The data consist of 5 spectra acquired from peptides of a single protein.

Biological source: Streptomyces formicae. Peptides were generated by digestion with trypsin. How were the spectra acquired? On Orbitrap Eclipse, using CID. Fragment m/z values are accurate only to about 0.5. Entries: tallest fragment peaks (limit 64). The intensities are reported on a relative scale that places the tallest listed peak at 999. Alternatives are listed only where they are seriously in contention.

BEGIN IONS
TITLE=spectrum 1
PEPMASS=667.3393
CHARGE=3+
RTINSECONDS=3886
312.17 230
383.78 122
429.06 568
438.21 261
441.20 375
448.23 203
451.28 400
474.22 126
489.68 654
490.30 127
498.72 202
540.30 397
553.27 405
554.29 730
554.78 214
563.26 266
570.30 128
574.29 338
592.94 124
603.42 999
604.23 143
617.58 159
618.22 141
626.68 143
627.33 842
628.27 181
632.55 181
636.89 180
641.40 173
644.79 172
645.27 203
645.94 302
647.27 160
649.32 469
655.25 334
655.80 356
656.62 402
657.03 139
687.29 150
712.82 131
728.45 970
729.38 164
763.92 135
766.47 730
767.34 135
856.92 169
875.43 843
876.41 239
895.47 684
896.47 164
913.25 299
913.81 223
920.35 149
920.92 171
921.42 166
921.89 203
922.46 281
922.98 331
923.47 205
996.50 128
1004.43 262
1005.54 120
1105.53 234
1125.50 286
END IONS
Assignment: (tmtpro)-VAGAYETEFTSVEHR, very high
Assignments: 312.17 y2 | 438.21 y7 2+ | 441.20 y3 | 498.72 b7 2+ | 540.30 y4 | 553.27 y9 2+ | 554.29 b8-H2O 2+ | 563.26 b8 2+ | 603.42 b4 | 604.23 b4 isotope | 627.33 y5 | 628.27 y5 isotope | 636.89 b9 2+ | 687.29 b10 2+ | 728.45 y6 | 729.38 y6 isotope | 766.47 b5 | 767.34 b5 isotope | 875.43 y7 | 876.41 y7 isotope | 895.47 b6 | 896.47 b6 isotope | 996.50 b7 | 1004.43 y8 | 1005.54 y8 isotope | 1105.53 y9 | 1125.50 b8

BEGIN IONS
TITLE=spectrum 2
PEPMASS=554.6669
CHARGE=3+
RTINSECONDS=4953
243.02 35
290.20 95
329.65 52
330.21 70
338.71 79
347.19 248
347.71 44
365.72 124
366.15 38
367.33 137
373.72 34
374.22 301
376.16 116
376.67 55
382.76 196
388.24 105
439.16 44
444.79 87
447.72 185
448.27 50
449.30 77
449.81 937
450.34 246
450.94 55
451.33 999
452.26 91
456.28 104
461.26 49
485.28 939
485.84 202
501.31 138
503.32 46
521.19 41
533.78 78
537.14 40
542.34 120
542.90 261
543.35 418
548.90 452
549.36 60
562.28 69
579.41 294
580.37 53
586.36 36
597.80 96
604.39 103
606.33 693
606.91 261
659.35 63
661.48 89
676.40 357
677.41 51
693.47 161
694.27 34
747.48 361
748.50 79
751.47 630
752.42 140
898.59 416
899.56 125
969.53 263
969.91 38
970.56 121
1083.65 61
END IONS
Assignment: (tmtpro)-VVTFFANQK(tmtpro), very high
Assignments: 290.20 y2 2+ | 347.19 y3 2+ | 367.33 b4-H2O 2+ | 376.16 b4 2+ or a1 | 382.76 y4 2+ | 449.81 b5 2+ | 451.33 y1 | 452.26 y1 isotope | 456.28 y5 2+ | 485.28 b6 2+ | 503.32 b2 | 542.34 b7 2+ | 548.90 precursor-H2O 3+ | 562.28 y2-NH3 | 579.41 y2 | 586.36 b3-H2O | 604.39 b3 | 606.33 b8 2+ | 676.40 y3-NH3 | 677.41 y3-NH3 isotope | 693.47 y3 | 694.27 y3 isotope | 751.47 b4 | 752.42 b4 isotope | 898.59 b5 | 899.56 b5 isotope | 969.53 b6 | 1083.65 b7

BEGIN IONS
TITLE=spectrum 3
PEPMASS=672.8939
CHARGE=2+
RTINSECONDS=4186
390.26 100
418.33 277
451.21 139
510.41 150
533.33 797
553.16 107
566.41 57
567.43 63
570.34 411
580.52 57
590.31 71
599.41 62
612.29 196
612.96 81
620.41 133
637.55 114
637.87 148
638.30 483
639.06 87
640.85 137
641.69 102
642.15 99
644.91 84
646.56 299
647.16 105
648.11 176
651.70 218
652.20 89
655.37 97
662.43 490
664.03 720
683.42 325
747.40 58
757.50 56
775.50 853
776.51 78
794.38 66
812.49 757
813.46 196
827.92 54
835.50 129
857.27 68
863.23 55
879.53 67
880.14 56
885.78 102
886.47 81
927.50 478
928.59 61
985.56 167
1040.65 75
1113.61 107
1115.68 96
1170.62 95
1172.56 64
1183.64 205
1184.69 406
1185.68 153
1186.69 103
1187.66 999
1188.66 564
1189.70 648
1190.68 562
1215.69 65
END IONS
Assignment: (tmtpro)-LDEIPLQGR, very high
Assignments: 390.26 a1 | 418.33 b1 | 533.33 b2 | 570.34 y5 | 662.43 b3 | 664.03 precursor-H2O 2+ | 683.42 y6 | 747.40 a4 | 757.50 b4-H2O | 775.50 b4 | 776.51 b4 isotope | 794.38 y7-H2O | 812.49 y7 | 813.46 y7 isotope | 927.50 y8 | 928.59 y8 isotope | 985.56 b6 | 1113.61 b7 | 1170.62 b8

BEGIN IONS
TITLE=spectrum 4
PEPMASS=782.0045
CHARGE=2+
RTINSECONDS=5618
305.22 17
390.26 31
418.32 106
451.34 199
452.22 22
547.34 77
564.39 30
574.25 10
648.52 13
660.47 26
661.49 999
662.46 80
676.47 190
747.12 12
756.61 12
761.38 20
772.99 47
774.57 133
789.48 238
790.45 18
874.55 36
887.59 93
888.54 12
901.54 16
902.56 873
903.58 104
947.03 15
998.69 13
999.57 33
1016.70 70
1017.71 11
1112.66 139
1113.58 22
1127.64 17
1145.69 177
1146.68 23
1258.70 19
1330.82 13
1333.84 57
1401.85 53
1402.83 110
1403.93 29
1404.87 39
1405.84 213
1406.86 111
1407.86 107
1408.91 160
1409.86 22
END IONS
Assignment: (tmtpro)-IEELLPIK(tmtpro), very high
Assignments: 390.26 a1 | 418.32 b1 | 451.34 y1 | 452.22 y1 isotope | 547.34 b2 | 564.39 y2 | 661.49 y3 | 662.46 y3 isotope | 676.47 b3 | 772.99 precursor-H2O 2+ | 774.57 y4 | 789.48 b4 | 790.45 b4 isotope | 874.55 a5 | 887.59 y5 | 888.54 y5 isotope | 902.56 b5 | 903.58 b5 isotope | 998.69 y6-H2O | 999.57 b6 | 1016.70 y6 | 1017.71 y6 isotope | 1112.66 b7 | 1113.58 b7 isotope | 1145.69 y7 | 1146.68 y7 isotope

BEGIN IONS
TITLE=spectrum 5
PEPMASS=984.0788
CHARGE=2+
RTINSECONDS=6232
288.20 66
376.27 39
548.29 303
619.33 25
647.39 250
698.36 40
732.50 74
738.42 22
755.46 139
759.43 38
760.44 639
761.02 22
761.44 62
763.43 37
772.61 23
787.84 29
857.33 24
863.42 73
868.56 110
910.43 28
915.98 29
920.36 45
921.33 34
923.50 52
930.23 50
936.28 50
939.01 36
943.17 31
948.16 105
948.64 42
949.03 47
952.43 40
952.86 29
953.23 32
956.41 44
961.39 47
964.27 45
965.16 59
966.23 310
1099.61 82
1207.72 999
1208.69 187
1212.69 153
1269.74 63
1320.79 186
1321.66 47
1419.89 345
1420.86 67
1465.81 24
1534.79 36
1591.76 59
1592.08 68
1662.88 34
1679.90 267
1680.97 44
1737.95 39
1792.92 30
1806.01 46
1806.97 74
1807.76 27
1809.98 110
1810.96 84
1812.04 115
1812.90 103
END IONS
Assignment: (tmtpro)-AGDVIPEILGPVVDLR, very high
Assignments: 288.20 y2 | 376.27 b1 | 548.29 b3 | 619.33 a4 | 647.39 b4 | 698.36 y6 | 732.50 a5 | 738.42 y7-NH3 | 755.46 y7 | 760.44 b5 | 868.56 y8 | 1099.61 b8 | 1207.72 y11 | 1208.69 y11 isotope | 1212.69 b9 | 1269.74 b10 | 1320.79 y12 | 1321.66 y12 isotope | 1419.89 y13 | 1420.86 y13 isotope | 1465.81 b12 | 1534.79 y14 | 1591.76 y15 | 1679.90 b14 | 1680.97 b14 isotope | 1792.92 b15

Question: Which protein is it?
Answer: DNA ligase (ligA, A0A291QFV7).

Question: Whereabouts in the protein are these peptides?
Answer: VAGAYETEFTSVEHR (71-85), LDEIPLQGR (298-306), AGDVIPEILGPVVDLR (387-402), IEELLPIK (492-499), VVTFFANQK (521-529).

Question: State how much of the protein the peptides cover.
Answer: Sequence coverage is 8% (57 of 727 residues).